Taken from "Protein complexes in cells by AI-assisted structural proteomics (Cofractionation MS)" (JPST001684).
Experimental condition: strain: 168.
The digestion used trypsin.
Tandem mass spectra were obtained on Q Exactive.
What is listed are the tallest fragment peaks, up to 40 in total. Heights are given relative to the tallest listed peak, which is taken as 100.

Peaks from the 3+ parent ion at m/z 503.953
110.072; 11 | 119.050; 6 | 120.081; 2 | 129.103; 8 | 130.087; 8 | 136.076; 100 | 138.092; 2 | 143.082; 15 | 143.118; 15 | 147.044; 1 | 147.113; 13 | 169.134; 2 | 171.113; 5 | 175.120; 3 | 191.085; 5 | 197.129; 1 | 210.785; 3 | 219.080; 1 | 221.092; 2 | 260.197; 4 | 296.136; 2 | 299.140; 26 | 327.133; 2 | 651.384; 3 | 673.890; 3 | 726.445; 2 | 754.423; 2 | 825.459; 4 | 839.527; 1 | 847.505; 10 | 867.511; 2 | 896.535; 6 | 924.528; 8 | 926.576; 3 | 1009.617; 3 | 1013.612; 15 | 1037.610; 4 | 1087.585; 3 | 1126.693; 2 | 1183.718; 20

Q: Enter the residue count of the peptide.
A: It contains 13 residues.

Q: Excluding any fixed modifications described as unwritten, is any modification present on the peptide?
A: No modification to report.

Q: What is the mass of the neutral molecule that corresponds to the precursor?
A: 1508.837 Da, the result of (m/z minus 1.00728) times 3.

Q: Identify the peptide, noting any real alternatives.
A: YYGISSIRPNVIK (prob. 0.99)

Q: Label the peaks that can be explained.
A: 129.103 = y1-18, 130.087 = y1-17, 136.076 = Imm-Y, 143.118 = internal GI-28, 147.113 = y1, 171.113 = internal GI, 221.092 = internal YG, 260.197 = y2, 299.140 = a2, 327.133 = b2, 673.890 = y12^2, 926.576 = y8, 1013.612 = y9, 1126.693 = y10, 1183.718 = y11